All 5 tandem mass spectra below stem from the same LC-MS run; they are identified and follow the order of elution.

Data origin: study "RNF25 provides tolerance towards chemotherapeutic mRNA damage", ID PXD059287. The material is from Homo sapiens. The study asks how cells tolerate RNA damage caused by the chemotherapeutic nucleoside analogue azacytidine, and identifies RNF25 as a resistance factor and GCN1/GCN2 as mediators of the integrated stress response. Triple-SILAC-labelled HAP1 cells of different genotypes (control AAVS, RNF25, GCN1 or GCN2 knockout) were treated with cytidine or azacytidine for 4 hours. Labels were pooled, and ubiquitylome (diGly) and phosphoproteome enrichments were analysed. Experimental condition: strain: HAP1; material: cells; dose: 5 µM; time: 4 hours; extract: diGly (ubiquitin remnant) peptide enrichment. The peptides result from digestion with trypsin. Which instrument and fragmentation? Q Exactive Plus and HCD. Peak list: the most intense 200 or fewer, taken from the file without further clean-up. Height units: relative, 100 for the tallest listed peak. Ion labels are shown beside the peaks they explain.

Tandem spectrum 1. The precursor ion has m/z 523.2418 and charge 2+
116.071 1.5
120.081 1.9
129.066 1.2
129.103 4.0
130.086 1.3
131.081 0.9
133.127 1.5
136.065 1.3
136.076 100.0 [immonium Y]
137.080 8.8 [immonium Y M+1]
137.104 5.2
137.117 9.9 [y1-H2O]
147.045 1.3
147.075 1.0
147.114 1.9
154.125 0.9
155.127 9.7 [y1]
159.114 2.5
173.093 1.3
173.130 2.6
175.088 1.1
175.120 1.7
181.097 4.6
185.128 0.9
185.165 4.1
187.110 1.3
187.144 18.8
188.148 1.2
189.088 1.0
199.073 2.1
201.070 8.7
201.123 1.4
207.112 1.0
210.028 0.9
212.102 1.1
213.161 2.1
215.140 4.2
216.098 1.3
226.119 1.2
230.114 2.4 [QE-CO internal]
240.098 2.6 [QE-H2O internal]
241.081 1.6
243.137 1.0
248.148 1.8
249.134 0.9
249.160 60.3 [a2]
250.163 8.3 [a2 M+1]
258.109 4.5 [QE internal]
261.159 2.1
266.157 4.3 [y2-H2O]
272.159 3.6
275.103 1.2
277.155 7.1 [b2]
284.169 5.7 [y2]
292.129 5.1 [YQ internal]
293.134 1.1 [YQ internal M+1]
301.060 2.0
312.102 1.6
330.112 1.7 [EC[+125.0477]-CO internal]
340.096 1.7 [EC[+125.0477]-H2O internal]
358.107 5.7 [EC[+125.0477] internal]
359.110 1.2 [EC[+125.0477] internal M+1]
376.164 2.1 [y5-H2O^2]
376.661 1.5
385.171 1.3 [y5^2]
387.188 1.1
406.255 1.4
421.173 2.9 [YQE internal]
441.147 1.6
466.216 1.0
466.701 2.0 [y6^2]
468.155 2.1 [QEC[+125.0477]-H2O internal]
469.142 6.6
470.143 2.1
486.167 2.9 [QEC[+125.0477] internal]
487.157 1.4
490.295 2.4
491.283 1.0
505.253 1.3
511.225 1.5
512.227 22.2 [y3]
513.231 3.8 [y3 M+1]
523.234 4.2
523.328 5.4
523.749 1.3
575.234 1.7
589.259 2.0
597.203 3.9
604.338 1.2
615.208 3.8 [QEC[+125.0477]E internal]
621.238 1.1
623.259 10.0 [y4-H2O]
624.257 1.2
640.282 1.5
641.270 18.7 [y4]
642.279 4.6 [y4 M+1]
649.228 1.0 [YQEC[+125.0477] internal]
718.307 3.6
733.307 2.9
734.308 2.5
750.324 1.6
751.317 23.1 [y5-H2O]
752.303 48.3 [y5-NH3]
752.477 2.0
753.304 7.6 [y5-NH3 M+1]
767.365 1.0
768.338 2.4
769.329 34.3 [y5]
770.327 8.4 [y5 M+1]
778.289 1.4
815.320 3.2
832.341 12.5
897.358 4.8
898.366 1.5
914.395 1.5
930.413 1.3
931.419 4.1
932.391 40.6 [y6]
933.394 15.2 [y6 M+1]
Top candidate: LYQEC[+125.0477]EK[+8.0142]
Confidence in the match: probable
Precursor neutral mass: 1044.469 Da

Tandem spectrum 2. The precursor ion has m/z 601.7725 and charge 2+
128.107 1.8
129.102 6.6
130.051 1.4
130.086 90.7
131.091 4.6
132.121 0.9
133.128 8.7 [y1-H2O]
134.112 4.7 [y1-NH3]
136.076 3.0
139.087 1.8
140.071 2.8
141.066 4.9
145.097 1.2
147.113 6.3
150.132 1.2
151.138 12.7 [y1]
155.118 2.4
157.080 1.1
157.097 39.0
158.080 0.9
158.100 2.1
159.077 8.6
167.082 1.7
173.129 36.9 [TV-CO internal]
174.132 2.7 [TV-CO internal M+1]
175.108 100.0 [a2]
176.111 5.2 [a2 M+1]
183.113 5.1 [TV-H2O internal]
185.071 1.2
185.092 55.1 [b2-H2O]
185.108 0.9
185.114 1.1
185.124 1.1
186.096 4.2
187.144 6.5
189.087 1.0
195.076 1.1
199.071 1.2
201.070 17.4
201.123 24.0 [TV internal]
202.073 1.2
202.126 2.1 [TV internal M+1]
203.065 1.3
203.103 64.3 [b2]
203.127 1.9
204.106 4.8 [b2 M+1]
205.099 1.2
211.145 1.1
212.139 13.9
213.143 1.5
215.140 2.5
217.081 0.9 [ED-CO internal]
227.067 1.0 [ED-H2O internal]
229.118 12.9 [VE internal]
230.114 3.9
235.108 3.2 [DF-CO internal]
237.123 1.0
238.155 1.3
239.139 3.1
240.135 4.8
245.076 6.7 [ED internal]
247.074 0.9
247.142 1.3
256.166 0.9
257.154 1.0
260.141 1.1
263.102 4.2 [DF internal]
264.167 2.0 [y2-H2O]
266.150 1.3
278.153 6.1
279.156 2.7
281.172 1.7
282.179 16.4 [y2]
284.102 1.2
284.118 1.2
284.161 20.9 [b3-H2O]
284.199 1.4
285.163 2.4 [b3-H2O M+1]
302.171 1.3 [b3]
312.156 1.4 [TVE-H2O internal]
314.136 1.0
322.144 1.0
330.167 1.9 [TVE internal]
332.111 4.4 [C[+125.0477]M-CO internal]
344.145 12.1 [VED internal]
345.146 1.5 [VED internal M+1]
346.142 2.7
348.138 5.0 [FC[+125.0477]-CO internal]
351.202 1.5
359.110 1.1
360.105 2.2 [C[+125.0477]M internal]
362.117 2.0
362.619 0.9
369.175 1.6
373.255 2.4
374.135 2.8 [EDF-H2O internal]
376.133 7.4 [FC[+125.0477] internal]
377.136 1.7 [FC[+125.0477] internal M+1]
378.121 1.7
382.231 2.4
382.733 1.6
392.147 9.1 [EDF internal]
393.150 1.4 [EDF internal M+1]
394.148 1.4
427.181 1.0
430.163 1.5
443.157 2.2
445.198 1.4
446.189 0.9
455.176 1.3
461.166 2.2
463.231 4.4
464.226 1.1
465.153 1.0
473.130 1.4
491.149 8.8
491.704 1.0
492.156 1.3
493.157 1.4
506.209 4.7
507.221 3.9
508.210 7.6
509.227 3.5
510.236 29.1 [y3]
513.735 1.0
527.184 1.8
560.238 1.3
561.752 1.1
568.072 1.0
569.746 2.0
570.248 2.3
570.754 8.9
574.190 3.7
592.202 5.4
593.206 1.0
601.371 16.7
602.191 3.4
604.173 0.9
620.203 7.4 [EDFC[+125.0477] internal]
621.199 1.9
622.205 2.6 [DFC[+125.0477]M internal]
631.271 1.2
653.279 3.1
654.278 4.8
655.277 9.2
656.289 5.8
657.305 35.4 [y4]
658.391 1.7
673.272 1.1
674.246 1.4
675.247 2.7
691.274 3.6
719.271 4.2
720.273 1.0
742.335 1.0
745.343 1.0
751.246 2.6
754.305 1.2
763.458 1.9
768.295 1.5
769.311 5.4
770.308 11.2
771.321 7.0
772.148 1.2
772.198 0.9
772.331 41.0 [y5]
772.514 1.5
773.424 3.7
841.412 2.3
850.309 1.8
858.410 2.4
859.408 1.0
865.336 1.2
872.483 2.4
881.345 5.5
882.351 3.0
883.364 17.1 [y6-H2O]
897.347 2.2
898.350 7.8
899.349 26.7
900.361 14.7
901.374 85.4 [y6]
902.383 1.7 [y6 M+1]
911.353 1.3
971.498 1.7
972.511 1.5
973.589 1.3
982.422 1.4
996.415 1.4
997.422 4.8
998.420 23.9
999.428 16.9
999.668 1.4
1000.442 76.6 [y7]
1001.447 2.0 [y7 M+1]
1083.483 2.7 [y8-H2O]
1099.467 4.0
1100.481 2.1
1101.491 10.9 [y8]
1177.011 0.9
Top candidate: TTVEDFC[+125.0477]MK[+4.0251]
Confidence in the match: probable
Precursor neutral mass: 1201.530 Da

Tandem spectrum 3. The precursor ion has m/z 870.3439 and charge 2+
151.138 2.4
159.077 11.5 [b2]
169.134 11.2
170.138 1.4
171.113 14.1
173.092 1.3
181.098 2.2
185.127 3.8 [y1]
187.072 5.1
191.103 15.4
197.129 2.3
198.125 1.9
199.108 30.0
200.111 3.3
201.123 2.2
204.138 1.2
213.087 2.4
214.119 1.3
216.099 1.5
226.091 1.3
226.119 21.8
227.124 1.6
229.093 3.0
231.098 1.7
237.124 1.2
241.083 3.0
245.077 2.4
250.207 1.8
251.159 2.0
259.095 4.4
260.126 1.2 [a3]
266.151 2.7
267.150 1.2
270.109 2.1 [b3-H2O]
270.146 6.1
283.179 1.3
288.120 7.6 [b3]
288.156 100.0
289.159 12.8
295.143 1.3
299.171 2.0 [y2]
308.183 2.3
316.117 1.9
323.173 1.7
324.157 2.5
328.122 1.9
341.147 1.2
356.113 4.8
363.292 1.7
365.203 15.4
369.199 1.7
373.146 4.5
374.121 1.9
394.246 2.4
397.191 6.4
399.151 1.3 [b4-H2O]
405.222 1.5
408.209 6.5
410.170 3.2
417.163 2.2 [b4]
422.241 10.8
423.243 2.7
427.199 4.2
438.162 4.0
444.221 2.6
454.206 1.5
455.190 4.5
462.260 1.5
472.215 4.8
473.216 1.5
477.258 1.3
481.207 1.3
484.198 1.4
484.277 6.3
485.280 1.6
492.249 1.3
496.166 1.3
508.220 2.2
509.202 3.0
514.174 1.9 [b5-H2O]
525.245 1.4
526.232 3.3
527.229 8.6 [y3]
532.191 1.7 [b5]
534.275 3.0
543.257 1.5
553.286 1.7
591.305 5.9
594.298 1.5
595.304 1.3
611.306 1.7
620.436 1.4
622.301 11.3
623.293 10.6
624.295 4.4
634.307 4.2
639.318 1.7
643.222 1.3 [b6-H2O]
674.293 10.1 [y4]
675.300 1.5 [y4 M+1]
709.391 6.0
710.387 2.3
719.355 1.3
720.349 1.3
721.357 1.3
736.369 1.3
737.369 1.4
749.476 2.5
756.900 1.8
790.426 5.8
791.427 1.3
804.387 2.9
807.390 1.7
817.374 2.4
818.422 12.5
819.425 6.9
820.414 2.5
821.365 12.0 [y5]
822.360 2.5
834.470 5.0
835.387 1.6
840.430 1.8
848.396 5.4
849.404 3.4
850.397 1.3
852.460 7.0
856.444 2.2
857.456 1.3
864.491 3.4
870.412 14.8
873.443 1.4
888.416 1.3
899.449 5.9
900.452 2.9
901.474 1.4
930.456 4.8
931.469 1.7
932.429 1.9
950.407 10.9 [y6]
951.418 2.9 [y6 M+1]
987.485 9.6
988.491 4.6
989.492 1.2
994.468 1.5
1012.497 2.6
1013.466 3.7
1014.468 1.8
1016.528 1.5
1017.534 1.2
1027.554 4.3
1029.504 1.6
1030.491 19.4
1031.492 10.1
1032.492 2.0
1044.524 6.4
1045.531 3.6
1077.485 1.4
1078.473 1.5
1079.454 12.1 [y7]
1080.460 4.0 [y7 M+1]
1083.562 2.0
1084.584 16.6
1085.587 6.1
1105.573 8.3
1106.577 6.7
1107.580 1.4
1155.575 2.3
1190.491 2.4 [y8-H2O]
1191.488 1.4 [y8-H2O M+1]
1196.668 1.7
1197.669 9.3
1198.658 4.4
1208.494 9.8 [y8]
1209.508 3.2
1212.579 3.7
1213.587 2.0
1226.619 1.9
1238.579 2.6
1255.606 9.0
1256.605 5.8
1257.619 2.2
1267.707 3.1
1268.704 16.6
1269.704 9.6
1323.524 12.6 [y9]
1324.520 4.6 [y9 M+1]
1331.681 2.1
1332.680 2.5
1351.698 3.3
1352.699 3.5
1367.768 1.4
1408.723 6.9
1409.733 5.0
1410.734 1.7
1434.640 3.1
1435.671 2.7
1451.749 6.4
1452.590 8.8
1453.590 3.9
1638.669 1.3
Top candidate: TGEEDEEEFFC[+125.0477]NR[+10.0083]
Confidence in the match: probable
Precursor neutral mass: 1738.673 Da

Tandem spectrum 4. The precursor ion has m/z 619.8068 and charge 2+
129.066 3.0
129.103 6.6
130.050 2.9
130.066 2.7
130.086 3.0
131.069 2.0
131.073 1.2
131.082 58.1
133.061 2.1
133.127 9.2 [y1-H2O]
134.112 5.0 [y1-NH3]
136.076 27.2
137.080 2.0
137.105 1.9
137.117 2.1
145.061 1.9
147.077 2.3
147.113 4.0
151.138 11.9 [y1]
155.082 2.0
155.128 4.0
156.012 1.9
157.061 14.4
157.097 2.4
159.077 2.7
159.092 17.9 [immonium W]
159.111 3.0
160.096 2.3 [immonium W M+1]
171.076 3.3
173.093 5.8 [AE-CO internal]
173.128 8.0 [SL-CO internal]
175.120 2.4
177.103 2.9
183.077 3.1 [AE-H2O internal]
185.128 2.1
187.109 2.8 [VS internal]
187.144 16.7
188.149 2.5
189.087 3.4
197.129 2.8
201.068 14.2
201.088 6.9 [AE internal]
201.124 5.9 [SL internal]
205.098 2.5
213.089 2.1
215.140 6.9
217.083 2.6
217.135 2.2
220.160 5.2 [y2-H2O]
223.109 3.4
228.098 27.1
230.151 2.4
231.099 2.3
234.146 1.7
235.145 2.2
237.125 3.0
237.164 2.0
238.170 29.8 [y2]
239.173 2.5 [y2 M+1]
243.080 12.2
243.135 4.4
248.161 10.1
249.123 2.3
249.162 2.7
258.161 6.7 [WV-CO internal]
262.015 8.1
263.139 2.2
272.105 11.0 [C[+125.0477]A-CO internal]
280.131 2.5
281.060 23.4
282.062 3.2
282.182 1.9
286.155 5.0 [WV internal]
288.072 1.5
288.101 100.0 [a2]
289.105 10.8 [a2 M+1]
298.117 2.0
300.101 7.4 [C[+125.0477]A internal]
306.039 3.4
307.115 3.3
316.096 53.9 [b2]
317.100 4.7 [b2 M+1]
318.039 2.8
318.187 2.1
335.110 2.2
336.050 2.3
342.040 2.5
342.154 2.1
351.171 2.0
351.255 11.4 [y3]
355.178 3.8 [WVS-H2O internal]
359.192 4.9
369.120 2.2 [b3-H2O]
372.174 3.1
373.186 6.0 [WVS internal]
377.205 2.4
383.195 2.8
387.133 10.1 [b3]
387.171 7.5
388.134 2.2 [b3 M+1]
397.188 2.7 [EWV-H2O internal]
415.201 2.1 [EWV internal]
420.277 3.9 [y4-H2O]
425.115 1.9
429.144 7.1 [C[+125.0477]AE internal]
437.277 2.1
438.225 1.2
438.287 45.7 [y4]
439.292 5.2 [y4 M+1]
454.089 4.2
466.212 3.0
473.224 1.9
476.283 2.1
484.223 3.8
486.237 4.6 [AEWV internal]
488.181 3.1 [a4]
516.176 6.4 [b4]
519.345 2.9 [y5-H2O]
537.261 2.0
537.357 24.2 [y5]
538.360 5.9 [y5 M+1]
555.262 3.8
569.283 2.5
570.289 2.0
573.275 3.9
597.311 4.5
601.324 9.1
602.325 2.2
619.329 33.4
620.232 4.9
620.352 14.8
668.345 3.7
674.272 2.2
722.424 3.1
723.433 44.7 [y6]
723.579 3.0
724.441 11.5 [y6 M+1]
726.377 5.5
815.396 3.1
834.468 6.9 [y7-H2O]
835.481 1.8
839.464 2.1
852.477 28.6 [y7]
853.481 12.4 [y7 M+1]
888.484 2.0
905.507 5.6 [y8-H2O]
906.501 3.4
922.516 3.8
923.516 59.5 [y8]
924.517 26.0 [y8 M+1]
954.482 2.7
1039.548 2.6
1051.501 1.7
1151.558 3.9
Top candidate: SC[+125.0477]AEWVSLSK[+4.0251]
Confidence in the match: probable
Precursor neutral mass: 1237.599 Da

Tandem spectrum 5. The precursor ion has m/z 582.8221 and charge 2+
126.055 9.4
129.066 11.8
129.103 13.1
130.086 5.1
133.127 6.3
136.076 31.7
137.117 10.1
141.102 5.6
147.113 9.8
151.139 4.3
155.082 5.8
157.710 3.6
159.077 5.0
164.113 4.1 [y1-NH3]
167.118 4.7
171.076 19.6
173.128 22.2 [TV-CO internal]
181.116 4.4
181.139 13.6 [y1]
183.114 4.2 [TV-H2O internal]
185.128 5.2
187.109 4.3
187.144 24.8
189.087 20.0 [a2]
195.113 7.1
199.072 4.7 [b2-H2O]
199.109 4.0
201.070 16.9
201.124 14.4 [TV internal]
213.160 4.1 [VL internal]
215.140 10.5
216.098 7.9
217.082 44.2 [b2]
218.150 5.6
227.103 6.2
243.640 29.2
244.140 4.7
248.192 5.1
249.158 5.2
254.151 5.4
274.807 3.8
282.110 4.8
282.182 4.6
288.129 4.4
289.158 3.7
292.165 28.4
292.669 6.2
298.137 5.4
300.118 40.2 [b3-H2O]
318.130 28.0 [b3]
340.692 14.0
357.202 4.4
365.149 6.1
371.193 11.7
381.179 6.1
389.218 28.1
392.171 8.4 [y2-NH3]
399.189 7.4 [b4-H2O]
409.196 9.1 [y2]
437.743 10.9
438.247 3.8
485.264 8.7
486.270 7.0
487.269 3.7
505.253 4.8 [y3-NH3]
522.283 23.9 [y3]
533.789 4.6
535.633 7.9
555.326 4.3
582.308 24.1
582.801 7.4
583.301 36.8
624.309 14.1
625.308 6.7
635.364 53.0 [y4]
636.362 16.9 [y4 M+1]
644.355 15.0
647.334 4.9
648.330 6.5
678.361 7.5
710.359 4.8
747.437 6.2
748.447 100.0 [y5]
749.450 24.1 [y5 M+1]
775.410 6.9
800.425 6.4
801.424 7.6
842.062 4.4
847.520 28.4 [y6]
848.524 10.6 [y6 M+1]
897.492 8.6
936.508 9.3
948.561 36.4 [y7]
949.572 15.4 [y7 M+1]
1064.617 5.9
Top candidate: TDTVLILC[+125.0477]R[+6.0201]
Confidence in the match: probable
Precursor neutral mass: 1163.630 Da